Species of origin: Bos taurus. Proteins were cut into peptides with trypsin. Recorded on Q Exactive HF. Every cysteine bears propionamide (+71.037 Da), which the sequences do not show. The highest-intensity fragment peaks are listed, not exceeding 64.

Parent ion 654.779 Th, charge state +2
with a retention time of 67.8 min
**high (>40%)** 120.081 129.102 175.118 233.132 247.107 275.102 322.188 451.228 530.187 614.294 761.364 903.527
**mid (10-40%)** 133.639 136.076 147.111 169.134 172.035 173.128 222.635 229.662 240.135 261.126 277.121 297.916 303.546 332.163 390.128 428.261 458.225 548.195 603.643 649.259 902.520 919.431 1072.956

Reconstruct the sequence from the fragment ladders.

The neutral mass is 1307.543 Da for the 2+ precursor at m/z 654.779.

We read the y series from the C-terminus, starting from water plus a proton (19.018):
y1 175.118: +156.100 = R
y2 322.188: +147.070 = F
y3 451.228: +129.040 = E
y4 614.294: +163.066 = Y
y5 761.364: +147.070 = F
y7 919.431: +158.067 = a gap that may be A + S, or G + T (this step gives no order)
Step from the last y ion to MH+: 389.12 = an unresolved gap

b ladder, read from the N-terminal end, beginning with a proton (1.007):
b? 275.102: +274.095 = an unresolved gap
b? 390.128: +115.026 = D
b? 548.195: +158.067 = a gap that may be A + S, or G + T (this step gives no order)

Together the steps give (274.095 Da)D(158.067 Da)FYEFR, with each open stretch written as its mass.

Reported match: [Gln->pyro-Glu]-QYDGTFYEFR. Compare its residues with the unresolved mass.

The gap of 274.095 is [Gln->pyro-Glu]-QY, calculated 274.095.
The gap of 158.067 is GT, calculated 158.069.
Peptide mass: 1307.546 Da (calculated).

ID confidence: 99%
Annotation: y4 (614.294), y2 (322.188), y5 (761.364), immonium F (120.081), a2 (247.107), y3 (451.228), b5-H2O (530.187), b2 (275.102), y1 (175.118), immonium Y (136.076), b5 (548.195), b3 (390.128), y7 (919.431)